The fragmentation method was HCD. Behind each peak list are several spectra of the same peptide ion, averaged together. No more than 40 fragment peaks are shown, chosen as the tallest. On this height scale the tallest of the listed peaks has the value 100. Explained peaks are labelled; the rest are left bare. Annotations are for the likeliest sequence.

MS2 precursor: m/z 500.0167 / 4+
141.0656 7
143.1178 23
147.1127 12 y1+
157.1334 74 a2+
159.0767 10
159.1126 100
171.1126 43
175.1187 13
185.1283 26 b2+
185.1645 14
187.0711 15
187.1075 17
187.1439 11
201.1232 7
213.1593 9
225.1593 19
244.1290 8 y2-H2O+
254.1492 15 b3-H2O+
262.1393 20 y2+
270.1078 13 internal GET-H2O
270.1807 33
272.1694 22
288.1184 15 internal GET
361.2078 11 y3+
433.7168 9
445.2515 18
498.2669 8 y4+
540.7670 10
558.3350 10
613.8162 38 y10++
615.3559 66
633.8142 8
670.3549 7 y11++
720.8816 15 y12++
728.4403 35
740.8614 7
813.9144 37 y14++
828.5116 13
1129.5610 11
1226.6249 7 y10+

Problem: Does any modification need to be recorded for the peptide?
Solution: None.

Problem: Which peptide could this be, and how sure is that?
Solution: ALSVGETLPAREFQHVDK (99%)

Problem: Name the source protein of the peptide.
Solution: Tryptophan biosynthesis protein TrpCF (trpC, P00909), residues 359 to 376.